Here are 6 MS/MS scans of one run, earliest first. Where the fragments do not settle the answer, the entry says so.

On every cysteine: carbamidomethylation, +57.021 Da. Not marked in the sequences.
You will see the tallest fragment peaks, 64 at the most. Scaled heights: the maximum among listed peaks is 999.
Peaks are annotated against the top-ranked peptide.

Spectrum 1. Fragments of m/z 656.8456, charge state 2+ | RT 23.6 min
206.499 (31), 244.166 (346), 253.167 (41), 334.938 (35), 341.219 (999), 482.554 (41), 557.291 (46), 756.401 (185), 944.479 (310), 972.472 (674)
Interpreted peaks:
y2 +PK 244.166
y3 +P 341.219
y5 +SE 557.291
b7 756.401
b9 +SE 972.472
b2-NH3 253.167
a9 944.479
Sequence: LRQSVGDSEPPK (90%)
Intensity explained: 96%
Bond coverage: 3 of 11
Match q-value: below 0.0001
Taxon: Pseudomonas aeruginosa

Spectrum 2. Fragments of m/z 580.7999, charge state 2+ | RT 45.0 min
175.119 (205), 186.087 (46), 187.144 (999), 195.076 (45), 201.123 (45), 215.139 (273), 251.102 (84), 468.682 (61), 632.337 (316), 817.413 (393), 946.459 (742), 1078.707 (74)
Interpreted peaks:
y1 +R 175.119
y6 632.337
y8 +GQ 817.413
y9 +E 946.459
b2 +TI 215.139
a2 187.144
int GQ 186.087
int SL 201.123
Sequence: TIEGQGSLAER (90%)
Intensity explained: 92%
Bond coverage: 4 of 10
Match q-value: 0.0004
Taxon: Pseudomonas aeruginosa

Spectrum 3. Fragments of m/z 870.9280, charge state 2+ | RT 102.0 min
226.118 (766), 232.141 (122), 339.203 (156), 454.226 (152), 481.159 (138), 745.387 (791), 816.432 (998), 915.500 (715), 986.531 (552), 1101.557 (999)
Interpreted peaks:
y2 +GR 232.141
y9 745.387
y10 +A 816.432
y11 +V 915.500
y12 +A 986.531
y13 +D 1101.557
int PQ 226.118
int PQL 339.203
int DPQL 454.226
Sequence: ADDPQLDAVAGGSAGALGR (90%)
Intensity explained: 97%
Bond coverage: 6 of 18
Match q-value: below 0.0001
Taxon: Pseudomonas aeruginosa

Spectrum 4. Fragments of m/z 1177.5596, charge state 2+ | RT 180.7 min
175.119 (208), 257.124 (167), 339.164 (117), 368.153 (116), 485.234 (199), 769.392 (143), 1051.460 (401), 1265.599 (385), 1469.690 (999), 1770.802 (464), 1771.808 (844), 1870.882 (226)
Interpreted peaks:
y1 +R 175.119
y9 1051.460
y11 +TL 1265.599
y13 +GF 1469.690
y16 +SDV 1770.802
b4 485.234
b3-H2O 339.164
int QQ 257.124
y16 isotope 1771.808
Sequence: VEQQVSDVGFTLGEMESTIER (90%)
Intensity explained: 89%
Bond coverage: 6 of 20
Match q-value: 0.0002
Taxon: Pseudomonas aeruginosa

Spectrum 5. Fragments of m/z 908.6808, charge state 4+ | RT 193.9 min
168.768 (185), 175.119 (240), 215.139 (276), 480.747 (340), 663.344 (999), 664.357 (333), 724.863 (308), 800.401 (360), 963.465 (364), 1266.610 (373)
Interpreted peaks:
y1 +R 175.119
y5 663.344
y6 +H 800.401
y7 +Y 963.465
b13++ 724.863
a2 215.139
Sequence: ELGIEHGLM[+15.9949]TTIHAYTNDQNLSDVYHPDLYR (60%); or other (40%)

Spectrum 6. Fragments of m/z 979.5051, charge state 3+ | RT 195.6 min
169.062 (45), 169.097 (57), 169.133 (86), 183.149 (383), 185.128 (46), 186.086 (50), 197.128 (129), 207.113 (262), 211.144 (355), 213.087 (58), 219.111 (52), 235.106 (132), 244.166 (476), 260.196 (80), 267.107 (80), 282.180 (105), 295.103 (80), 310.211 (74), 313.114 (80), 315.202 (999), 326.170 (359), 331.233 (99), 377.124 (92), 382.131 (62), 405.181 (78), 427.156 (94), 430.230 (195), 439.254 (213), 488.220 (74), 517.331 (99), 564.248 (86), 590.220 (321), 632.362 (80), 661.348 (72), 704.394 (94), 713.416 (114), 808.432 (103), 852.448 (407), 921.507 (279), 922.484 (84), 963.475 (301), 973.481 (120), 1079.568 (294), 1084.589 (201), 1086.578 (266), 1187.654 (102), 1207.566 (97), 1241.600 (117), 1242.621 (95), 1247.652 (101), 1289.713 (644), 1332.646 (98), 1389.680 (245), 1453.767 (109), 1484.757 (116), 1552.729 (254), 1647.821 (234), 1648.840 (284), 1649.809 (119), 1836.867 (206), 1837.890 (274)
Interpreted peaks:
y2 +LK 260.196
y3 +A 331.233
y5 +SV 517.331
y6 +D 632.362
y8 +GY 852.448
y10 +VQ 1079.568
y12 +PL 1289.713
b2 +YA 235.106
b5 +SNQ 564.248
b13 1484.757
b14 +Y 1647.821
y9-NH3 963.475
b11-NH3 1207.566
a2 207.113
int PIA 282.180
int PLV 310.211
Sequence: YASNQPIAIHEFLYPLVQGYDSVALK (90%)
Intensity explained: 29%
Bond coverage: 10 of 25
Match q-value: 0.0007
Taxon: Pseudomonas aeruginosa

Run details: The origin of the sample is Pseudomonas aeruginosa PAO1. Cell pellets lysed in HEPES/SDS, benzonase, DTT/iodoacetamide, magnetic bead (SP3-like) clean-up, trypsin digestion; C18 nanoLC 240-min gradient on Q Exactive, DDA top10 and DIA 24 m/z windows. Sample conditions: material: cells; medium: M9 minimal medium; time: 16 h (mid-log phase). Protease used: trypsin. The instrument was Q Exactive.